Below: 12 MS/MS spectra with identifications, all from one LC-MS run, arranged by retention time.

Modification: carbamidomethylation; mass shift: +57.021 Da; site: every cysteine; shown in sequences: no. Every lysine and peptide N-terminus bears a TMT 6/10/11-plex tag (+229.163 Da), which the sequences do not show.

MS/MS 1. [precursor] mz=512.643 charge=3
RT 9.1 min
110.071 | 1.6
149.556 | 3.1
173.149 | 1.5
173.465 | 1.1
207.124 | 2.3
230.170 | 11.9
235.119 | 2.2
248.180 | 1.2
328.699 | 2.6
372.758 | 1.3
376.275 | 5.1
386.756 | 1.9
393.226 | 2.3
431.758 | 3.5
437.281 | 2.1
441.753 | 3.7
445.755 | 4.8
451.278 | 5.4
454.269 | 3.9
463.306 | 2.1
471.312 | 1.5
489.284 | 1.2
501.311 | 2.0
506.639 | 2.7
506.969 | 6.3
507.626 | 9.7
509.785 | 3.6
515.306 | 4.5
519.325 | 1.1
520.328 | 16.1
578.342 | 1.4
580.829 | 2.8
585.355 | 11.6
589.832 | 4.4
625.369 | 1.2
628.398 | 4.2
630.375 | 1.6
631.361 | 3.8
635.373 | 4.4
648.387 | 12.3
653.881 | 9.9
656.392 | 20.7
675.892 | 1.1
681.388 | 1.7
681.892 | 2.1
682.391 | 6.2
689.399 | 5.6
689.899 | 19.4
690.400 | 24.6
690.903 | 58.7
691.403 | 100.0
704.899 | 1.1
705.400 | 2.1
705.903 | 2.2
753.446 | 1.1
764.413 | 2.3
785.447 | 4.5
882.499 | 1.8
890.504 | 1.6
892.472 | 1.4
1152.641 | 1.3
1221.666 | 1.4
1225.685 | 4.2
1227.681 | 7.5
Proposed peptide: GKQEQMK, fairly confident
Modifications: only the fixed ones
Backbone bonds with an ion: 6 of 6
Species: Chaetomium thermophilum
Annotation: {"y1+ +K": 376.275, "y3+ +QM": 635.373, "y4+ +E": 764.413, "y5+ +Q": 892.472, "y6++ +K": 625.369, "b3++ +GKQ": 386.756, "b4++ +E": 451.278, "b5++ +Q": 515.306, "b6++ +M": 580.829, "prec-H2O+++": 506.639, "prec-NH3+++": 506.969, "intact tag": 230.170}

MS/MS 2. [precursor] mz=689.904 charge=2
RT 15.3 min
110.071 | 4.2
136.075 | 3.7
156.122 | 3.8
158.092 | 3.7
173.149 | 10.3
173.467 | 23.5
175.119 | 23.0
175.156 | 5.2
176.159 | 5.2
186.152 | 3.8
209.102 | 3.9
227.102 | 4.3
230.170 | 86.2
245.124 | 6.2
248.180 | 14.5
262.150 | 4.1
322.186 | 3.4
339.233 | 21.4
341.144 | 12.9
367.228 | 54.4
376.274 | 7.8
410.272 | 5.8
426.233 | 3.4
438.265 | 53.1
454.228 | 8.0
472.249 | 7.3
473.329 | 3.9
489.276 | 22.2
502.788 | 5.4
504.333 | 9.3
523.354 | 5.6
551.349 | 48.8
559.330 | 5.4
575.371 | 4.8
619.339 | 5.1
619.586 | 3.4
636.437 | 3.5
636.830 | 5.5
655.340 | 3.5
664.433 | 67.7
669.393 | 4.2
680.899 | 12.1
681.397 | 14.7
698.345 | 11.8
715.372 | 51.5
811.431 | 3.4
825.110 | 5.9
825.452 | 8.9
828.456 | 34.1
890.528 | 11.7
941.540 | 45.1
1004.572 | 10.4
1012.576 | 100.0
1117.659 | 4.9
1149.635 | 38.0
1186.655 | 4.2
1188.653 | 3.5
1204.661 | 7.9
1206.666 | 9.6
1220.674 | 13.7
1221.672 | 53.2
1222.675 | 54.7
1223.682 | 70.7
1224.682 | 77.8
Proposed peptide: HAILPENLSR, confident
Modifications: only the fixed ones
Backbone bonds with an ion: 8 of 9
Species: Chaetomium thermophilum
Annotation: {"y1+ +R": 175.119, "y2+ +S": 262.150, "y4+ +NL": 489.276, "y6+ +PE": 715.372, "y7+ +L": 828.456, "y8+ +I": 941.540, "y9+ +A": 1012.576, "b1+ +H": 367.228, "b2+ +A": 438.265, "b3+ +I": 551.349, "b4+ +L": 664.433, "b6+ +PE": 890.528, "b7+ +N": 1004.572, "b7++": 502.788, "b8+ +L": 1117.659, "b8++": 559.330, "y1-NH3+": 158.092, "y2-NH3+": 245.124, "y4-NH3+": 472.249, "y6-NH3+": 698.345, "y7-NH3+": 811.431, "a1+": 339.233, "a2+": 410.272, "a3+": 523.354, "a4+": 636.437, "prec-H2O++": 680.899, "int PE": 227.102, "int PEN": 341.144, "int LPEN": 454.228, "imm H": 110.071, "intact tag": 230.170, "prec-H2O++ isotope": 681.397}

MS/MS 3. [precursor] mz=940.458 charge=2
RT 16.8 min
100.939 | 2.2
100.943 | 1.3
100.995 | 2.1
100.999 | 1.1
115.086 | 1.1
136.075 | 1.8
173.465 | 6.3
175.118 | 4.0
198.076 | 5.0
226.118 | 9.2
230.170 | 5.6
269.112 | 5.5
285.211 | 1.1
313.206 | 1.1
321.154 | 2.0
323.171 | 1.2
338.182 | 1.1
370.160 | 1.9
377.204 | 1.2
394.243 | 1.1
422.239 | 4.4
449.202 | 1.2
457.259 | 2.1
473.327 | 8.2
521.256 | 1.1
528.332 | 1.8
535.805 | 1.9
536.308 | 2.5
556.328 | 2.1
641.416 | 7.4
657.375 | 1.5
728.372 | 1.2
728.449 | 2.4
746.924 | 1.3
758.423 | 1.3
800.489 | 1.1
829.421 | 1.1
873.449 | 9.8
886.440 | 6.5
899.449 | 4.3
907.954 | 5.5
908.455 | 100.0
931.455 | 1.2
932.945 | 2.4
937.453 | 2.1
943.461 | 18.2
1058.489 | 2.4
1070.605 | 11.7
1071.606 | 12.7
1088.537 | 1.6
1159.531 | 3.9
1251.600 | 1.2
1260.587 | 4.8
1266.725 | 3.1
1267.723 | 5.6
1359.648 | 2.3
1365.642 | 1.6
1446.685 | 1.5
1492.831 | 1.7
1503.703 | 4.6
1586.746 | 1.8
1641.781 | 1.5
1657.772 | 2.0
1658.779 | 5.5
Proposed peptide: M(ox)GSVTTDGGTYNIYR, confident
Modifications: oxidation on M1
Backbone bonds with an ion: 12 of 14
Species: Chaetomium thermophilum
Annotation: {"y1+ +R": 175.118, "y2+ +Y": 338.182, "y5+ +YNI": 728.372, "y6+ +T": 829.421, "y7+ +G": 886.440, "y8+ +G": 943.461, "y9+ +D": 1058.489, "y10+ +T": 1159.531, "y11+ +T": 1260.587, "y12+ +V": 1359.648, "y13+ +S": 1446.685, "y14+ +G": 1503.703, "b1+ +M(ox)": 377.204, "b3+ +GS": 521.256, "b7+": 937.453, "y2-NH3+": 321.154, "b3-CH4SO+": 457.259, "b4-CH4SO+": 556.328, "b5-CH4SO+": 657.375, "b6-CH4SO+": 758.423, "b7-CH4SO+": 873.449, "b10-CH4SO+": 1088.537, "b11-CH4SO+": 1251.600, "b12-CH4SO+": 1365.642, "b14-CH4SO+": 1641.781, "prec-CH4SO++": 908.455, "prec-H2O++": 931.455, "imm Y": 136.075, "intact tag": 230.170}

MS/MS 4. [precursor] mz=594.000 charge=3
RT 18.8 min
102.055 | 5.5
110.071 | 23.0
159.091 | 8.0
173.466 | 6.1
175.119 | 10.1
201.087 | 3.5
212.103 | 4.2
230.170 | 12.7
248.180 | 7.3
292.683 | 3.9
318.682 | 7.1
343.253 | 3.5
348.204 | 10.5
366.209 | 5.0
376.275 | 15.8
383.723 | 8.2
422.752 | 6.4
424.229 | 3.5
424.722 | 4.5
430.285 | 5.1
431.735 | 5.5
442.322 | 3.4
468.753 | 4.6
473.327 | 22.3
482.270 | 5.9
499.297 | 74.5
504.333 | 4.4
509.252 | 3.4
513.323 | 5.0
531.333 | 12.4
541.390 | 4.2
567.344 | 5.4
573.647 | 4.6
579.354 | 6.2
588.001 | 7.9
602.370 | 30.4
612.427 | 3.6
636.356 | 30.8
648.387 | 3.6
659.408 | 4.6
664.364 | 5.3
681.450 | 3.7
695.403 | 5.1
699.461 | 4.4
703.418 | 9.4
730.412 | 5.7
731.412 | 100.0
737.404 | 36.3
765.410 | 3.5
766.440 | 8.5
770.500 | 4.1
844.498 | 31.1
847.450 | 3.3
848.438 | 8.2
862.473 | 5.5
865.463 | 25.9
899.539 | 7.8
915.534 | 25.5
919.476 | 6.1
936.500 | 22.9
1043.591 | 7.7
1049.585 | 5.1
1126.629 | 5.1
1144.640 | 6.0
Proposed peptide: SLTAELAQTHPNIR, confident
Modifications: only the fixed ones
Backbone bonds with an ion: 10 of 13
Species: Chaetomium thermophilum
Annotation: {"y1+ +R": 175.119, "y4+ +PNI": 499.297, "y5+ +H": 636.356, "y5++": 318.682, "y6+ +T": 737.404, "y7+ +Q": 865.463, "y8+ +A": 936.500, "y8++": 468.753, "y9+ +L": 1049.585, "b2+ +SL": 430.285, "b3+ +T": 531.333, "b4+ +A": 602.370, "b5+ +E": 731.412, "b6+ +L": 844.498, "b7+ +A": 915.534, "b8+ +Q": 1043.591, "b9+ +T": 1144.640, "y4-NH3+": 482.270, "y7-H2O+": 847.450, "y7-NH3+": 848.438, "y7-H2O++": 424.229, "y7-NH3++": 424.722, "y8-NH3+": 919.476, "b3-H2O+": 513.323, "b9-H2O+": 1126.629, "a5+": 703.418, "prec-H2O+++": 588.001, "int AE": 201.087, "int PN": 212.103, "imm E": 102.055, "imm H": 110.071, "intact tag": 230.170}

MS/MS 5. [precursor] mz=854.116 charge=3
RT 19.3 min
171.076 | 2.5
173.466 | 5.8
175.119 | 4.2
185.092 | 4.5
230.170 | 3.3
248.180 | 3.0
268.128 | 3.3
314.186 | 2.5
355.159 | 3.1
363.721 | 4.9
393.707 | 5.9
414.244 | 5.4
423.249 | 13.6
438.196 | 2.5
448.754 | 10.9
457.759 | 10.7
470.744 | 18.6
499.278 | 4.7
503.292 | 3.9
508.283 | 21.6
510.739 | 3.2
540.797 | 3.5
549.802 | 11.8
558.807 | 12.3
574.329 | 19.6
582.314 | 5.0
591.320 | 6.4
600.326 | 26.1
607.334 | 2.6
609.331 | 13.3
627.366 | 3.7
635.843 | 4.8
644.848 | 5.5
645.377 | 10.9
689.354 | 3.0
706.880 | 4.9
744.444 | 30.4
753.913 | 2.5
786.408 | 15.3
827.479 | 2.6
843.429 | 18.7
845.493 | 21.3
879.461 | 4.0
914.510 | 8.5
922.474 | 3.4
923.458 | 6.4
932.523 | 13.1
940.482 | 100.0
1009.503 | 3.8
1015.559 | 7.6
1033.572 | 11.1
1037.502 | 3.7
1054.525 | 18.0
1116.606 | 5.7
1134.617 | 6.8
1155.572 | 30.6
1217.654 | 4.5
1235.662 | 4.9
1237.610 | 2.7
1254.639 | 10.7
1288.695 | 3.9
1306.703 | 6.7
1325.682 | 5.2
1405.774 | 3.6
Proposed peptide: INTSVTSTTTAVTNPGPDASQLR, confident
Modifications: only the fixed ones
Backbone bonds with an ion: 17 of 22
Species: Chaetomium thermophilum
Annotation: {"y1+ +R": 175.119, "y4+ +SQL": 503.292, "y5+ +A": 574.329, "y6+ +D": 689.354, "y7+ +P": 786.408, "y7++": 393.707, "y8+ +G": 843.429, "y9+ +P": 940.482, "y9++": 470.744, "y10+ +N": 1054.525, "y11+ +T": 1155.572, "y12+ +V": 1254.639, "y13+ +A": 1325.682, "b4+": 645.377, "b5+ +V": 744.444, "b6+ +T": 845.493, "b7+ +S": 932.523, "b8+ +T": 1033.572, "b9+ +T": 1134.617, "b10+ +T": 1235.662, "b11+ +A": 1306.703, "b12+ +V": 1405.774, "y9-H2O+": 922.474, "y9-NH3+": 923.458, "y10-NH3+": 1037.502, "y12-NH3+": 1237.610, "b4-H2O+": 627.366, "b6-H2O+": 827.479, "b7-H2O+": 914.510, "b8-H2O+": 1015.559, "b9-H2O+": 1116.606, "b10-H2O+": 1217.654, "b11-H2O+": 1288.695, "int PGPDA": 438.196, "intact tag": 230.170}

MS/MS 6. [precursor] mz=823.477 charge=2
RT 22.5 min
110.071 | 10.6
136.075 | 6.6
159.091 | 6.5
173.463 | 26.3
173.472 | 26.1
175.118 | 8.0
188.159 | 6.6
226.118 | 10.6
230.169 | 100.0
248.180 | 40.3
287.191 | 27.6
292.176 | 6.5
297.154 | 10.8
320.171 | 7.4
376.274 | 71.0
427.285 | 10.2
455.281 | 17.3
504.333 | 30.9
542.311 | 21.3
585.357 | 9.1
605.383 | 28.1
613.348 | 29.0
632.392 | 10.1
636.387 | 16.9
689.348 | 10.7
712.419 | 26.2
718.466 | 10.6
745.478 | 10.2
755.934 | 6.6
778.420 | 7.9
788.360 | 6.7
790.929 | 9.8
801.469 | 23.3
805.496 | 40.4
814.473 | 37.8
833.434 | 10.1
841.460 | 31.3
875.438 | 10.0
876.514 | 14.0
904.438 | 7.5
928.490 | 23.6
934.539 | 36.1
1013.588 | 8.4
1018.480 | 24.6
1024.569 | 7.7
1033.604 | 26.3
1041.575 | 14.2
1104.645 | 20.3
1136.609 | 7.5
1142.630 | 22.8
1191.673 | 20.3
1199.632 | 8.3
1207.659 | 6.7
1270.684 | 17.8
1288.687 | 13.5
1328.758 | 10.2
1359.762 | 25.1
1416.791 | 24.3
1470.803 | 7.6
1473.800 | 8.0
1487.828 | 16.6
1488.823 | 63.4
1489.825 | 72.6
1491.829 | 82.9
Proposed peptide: GPASAVESLTQK, confident
Modifications: only the fixed ones
Backbone bonds with an ion: 10 of 11
Species: Chaetomium thermophilum
Annotation: {"y1+ +K": 376.274, "y2+ +Q": 504.333, "y3+ +T": 605.383, "y4+ +L": 718.466, "y5+ +S": 805.496, "y6+ +E": 934.539, "y7+ +V": 1033.604, "y8+ +A": 1104.645, "y9+ +S": 1191.673, "y11+ +PA": 1359.762, "b1+ +G": 287.191, "b3+ +PA": 455.281, "b4+ +S": 542.311, "b5+ +A": 613.348, "b6+ +V": 712.419, "b7+ +E": 841.460, "b8+ +S": 928.490, "b9+ +L": 1041.575, "b10+ +T": 1142.630, "b11+ +Q": 1270.684, "a3+": 427.285, "a5+": 585.357, "a9+": 1013.588, "prec-H2O++": 814.473, "intact tag": 230.169}

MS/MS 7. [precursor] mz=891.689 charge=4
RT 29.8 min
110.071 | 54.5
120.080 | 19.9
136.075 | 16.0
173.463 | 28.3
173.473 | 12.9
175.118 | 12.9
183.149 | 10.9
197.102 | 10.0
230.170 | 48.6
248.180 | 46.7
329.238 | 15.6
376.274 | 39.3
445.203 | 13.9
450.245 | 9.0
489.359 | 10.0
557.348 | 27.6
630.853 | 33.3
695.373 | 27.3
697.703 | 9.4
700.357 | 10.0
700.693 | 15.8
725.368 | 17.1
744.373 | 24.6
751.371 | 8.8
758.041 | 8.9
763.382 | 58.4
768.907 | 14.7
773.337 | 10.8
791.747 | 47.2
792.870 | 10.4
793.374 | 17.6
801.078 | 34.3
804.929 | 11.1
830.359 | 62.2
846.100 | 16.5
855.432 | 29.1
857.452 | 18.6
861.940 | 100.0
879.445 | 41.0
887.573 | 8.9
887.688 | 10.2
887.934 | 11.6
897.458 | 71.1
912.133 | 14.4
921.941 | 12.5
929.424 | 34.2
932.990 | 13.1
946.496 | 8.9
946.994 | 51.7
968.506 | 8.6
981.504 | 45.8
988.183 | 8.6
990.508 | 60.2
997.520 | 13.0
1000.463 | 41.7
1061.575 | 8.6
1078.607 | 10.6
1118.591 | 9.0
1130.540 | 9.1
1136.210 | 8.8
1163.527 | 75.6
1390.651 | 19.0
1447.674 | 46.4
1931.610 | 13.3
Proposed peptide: VIDACKDEFADAVSHGGGIYAVGYCFGAR, confident
Modifications: only the fixed ones
Backbone bonds with an ion: 20 of 28
Species: Chaetomium thermophilum
Annotation: {"y1+ +R": 175.118, "y4+ +FGA": 450.245, "y6+ +YC": 773.337, "y7+ +G": 830.359, "y8+ +V": 929.424, "y9+ +A": 1000.463, "y10+ +Y": 1163.527, "y13+ +GGI": 1390.651, "y14+ +G": 1447.674, "y15++ +H": 792.870, "b1+ +V": 329.238, "b3+ +ID": 557.348, "b7++": 630.853, "b8++ +E": 695.373, "b9++ +F": 768.907, "b11++ +AD": 861.940, "b12++ +A": 897.458, "b13++ +V": 946.994, "b14++ +S": 990.508, "b16+++ +HG": 725.368, "b17+++ +G": 744.373, "b18+++ +G": 763.382, "b19+++ +I": 801.078, "b20+++ +Y": 855.432, "b22+++ +AV": 912.133, "b28+++": 1130.540, "b14-H2O++": 981.504, "imm H": 110.071, "imm F": 120.080, "imm Y": 136.075, "intact tag": 230.170, "y15++ isotope": 793.374}

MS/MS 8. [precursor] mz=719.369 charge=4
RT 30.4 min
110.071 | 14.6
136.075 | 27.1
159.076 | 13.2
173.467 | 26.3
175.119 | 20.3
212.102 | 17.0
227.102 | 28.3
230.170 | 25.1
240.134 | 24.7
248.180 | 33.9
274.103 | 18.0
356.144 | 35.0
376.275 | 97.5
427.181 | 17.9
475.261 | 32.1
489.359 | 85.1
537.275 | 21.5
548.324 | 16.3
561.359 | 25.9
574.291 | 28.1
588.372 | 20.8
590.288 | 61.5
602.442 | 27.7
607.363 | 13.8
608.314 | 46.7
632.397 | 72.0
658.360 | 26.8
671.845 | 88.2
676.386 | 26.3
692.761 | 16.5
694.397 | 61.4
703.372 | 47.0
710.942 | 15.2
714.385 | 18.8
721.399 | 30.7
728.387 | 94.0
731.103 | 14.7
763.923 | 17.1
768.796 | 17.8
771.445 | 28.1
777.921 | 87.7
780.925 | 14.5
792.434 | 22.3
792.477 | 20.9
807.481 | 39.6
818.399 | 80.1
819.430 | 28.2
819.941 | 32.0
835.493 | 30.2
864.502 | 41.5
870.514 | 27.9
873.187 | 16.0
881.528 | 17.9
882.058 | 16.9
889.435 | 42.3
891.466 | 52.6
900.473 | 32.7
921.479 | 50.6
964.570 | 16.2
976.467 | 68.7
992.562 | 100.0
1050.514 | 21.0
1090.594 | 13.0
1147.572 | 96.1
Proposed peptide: VAEEIVYGHDLVTSGVSADLDQATR, confident
Modifications: only the fixed ones
Backbone bonds with an ion: 15 of 24
Species: Chaetomium thermophilum
Annotation: {"y1+ +R": 175.119, "y4+ +QAT": 475.261, "y5+ +D": 590.288, "y6+ +L": 703.372, "y7+ +D": 818.399, "y8+ +A": 889.435, "y9+ +S": 976.467, "b4+": 658.360, "b5+ +I": 771.445, "b6+ +V": 870.514, "b8+ +YG": 1090.594, "b10++ +HD": 671.845, "b11++ +L": 728.387, "b12++ +V": 777.921, "b15++ +TSG": 900.473, "b15-H2O++": 891.466, "int SAD": 274.103, "imm H": 110.071, "imm Y": 136.075, "intact tag": 230.170}

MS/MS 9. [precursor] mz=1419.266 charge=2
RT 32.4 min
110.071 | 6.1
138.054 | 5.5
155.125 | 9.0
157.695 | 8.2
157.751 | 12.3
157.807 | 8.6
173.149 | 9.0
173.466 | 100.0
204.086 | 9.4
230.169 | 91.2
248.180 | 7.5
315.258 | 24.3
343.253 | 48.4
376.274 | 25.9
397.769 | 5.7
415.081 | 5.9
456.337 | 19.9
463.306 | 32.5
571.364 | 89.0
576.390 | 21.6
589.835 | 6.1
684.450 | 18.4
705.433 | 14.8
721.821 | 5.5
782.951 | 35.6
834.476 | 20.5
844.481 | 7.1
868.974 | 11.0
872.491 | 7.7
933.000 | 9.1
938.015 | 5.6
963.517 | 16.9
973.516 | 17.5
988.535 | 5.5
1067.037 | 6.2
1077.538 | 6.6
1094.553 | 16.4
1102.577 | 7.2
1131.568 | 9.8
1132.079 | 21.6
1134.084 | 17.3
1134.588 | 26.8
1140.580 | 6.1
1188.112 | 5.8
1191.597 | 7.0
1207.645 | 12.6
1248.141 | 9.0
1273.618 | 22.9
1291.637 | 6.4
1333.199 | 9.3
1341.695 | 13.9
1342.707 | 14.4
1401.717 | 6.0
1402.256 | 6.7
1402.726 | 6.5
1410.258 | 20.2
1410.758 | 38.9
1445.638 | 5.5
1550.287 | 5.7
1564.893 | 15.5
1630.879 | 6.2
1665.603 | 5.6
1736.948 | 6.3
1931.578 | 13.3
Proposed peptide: IIDICEQGDKLMEEELSK, confident
Modifications: only the fixed ones
Backbone bonds with an ion: 16 of 17
Species: Chaetomium thermophilum
Annotation: {"y1+ +K": 376.274, "y2+ +S": 463.306, "y3+ +L": 576.390, "y4+ +E": 705.433, "y5+ +E": 834.476, "y6+ +E": 963.517, "y7+ +M": 1094.553, "y8+ +L": 1207.645, "y9+ +K": 1564.893, "y9++": 782.951, "y11+ +GD": 1736.948, "y11++": 868.974, "y12++ +Q": 933.000, "y14++ +CE": 1077.538, "y15++ +I": 1134.084, "y16++ +D": 1191.597, "y17++ +I": 1248.141, "b1+ +I": 343.253, "b2+ +I": 456.337, "b3+ +D": 571.364, "b4+ +I": 684.450, "b5+ +C": 844.481, "b6+ +E": 973.516, "b9+ +QGD": 1273.618, "b10+ +K": 1630.879, "b11++ +L": 872.491, "b12++ +M": 938.015, "b14++ +EE": 1067.037, "b15++ +E": 1131.568, "b16++ +L": 1188.112, "y13-H2O++": 988.535, "b8-H2O+": 1140.580, "a1+": 315.258, "prec-H2O++": 1410.258, "prec-NH3++": 1410.758, "intact tag": 230.169, "b15++ isotope": 1132.079, "y15++ isotope": 1134.588}

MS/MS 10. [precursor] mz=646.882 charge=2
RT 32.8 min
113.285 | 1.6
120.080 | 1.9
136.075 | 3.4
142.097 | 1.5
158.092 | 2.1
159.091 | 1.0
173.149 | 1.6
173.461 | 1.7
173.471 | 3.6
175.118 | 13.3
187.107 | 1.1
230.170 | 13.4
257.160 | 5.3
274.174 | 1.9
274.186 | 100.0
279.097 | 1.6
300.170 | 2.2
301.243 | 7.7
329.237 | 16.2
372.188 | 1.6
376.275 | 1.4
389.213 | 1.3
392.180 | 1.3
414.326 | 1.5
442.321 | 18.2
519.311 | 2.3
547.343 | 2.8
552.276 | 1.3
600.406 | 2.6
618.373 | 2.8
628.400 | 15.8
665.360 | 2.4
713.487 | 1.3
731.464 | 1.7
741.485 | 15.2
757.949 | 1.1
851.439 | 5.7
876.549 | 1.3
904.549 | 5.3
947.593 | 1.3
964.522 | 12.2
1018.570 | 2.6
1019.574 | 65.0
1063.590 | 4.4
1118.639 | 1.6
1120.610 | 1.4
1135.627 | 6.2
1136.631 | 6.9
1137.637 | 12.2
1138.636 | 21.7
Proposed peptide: VLWLYDVR, confident
Modifications: only the fixed ones
Backbone bonds with an ion: 7 of 7
Species: Chaetomium thermophilum
Annotation: {"y1+ +R": 175.118, "y2+ +V": 274.186, "y3+ +D": 389.213, "y4+ +Y": 552.276, "y5+ +L": 665.360, "y6+ +W": 851.439, "y7+ +L": 964.522, "b1+ +V": 329.237, "b2+ +L": 442.321, "b3+ +W": 628.400, "b4+ +L": 741.485, "b5+ +Y": 904.549, "b6+ +D": 1019.574, "b7+ +V": 1118.639, "y1-NH3+": 158.092, "y2-NH3+": 257.160, "y3-NH3+": 372.188, "a1+": 301.243, "a2+": 414.326, "a3+": 600.406, "a4+": 713.487, "a5+": 876.549, "int YD": 279.097, "int LW": 300.170, "int LYD": 392.180, "imm Y": 136.075, "imm W": 159.091, "intact tag": 230.170}

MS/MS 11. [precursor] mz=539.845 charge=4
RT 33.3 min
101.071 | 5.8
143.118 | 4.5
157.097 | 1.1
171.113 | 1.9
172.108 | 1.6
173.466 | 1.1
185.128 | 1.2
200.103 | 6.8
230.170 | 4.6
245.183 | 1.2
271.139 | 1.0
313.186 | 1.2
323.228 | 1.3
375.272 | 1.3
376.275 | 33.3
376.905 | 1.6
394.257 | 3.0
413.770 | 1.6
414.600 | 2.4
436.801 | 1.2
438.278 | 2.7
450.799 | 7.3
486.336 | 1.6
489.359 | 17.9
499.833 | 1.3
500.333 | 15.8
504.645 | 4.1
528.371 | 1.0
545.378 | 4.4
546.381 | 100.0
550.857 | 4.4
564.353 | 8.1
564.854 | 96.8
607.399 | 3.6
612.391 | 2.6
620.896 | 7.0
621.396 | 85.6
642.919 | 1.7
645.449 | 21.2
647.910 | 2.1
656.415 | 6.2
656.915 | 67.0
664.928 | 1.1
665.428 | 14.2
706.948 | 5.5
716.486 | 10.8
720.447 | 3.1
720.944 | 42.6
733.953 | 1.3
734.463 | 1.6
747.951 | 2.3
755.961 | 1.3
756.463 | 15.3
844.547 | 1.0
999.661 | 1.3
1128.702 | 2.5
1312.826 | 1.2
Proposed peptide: KAELVELAQAVGLK, confident
Modifications: only the fixed ones
Backbone bonds with an ion: 11 of 13
Species: Chaetomium thermophilum
Annotation: {"y1+ +K": 376.275, "y2+ +L": 489.359, "y2++": 245.183, "y3+ +G": 546.381, "y4+ +V": 645.449, "y4++": 323.228, "y5+ +A": 716.486, "y6+ +Q": 844.547, "b3++ +KAE": 394.257, "b4++ +L": 450.799, "b5+ +V": 999.661, "b5++": 500.333, "b6+ +E": 1128.702, "b6++": 564.854, "b7++ +L": 621.396, "b8+ +A": 1312.826, "b8++": 656.915, "b9++ +Q": 720.944, "b10++ +A": 756.463, "y3-H2O+": 528.371, "b7-H2O++": 612.391, "b8-H2O++": 647.910, "b10-NH3++": 747.951, "int AV-CO": 143.118, "int VG": 157.097, "int AV": 171.113, "int AQ-CO": 172.108, "int LA": 185.128, "int AQ": 200.103, "int AQA": 271.139, "int LAQ": 313.186, "imm Q": 101.071, "intact tag": 230.170}

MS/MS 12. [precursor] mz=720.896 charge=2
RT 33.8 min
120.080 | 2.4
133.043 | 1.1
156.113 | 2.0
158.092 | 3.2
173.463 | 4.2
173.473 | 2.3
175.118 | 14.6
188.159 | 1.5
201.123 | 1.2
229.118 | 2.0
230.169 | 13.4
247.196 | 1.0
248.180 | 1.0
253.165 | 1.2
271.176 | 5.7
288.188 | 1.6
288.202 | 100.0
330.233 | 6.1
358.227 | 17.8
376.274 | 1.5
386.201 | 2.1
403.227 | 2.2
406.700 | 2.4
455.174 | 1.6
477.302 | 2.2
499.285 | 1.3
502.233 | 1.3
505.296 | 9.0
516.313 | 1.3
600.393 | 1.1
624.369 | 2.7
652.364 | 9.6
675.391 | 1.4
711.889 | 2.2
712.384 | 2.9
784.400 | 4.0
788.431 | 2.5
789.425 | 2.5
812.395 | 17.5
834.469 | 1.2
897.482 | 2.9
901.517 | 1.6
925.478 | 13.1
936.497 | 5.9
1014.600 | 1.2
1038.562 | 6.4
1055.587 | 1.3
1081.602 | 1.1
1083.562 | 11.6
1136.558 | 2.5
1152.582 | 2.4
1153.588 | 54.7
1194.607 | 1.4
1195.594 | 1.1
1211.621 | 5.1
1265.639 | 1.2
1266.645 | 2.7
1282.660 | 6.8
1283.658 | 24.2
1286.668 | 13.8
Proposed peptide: QFFCILDLR, confident
Modifications: only the fixed ones
Backbone bonds with an ion: 8 of 8
Species: Chaetomium thermophilum
Annotation: {"y1+ +R": 175.118, "y2+ +L": 288.202, "y3+ +D": 403.227, "y4+ +L": 516.313, "y6+ +CI": 789.425, "y7+ +F": 936.497, "y8+ +F": 1083.562, "b1+ +Q": 358.227, "b2+ +F": 505.296, "b3+ +F": 652.364, "b4+ +C": 812.395, "b5+ +I": 925.478, "b6+ +L": 1038.562, "b7+ +D": 1153.588, "y1-NH3+": 158.092, "y2-NH3+": 271.176, "y3-NH3+": 386.201, "y4-NH3+": 499.285, "b7-NH3+": 1136.558, "a1+": 330.233, "a2+": 477.302, "a3+": 624.369, "a4+": 784.400, "a5+": 897.482, "prec-H2O++": 711.889, "prec-NH3++": 712.384, "int LD-CO": 201.123, "int LD": 229.118, "int FFC": 455.174, "int CILD": 502.233, "imm F": 120.080, "imm C(cam)": 133.043, "intact tag": 230.169}

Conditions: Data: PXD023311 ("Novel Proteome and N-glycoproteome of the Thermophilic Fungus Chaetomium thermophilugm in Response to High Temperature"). The sample originates from Thermochaetoides thermophila. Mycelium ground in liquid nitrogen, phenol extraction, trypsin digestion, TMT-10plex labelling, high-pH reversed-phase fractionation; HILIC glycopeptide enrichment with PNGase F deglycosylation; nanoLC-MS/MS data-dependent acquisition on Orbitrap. Sample conditions: strain: CGMCC 3.17990; material: mycelium; medium: CCM medium; time: 3 days growth; temperature: 30, 50 and 55 °C mixed in one TMT set; fraction: 9. Digestion: trypsin. MS instrument: Q Exactive Plus | fragmentation: HCD.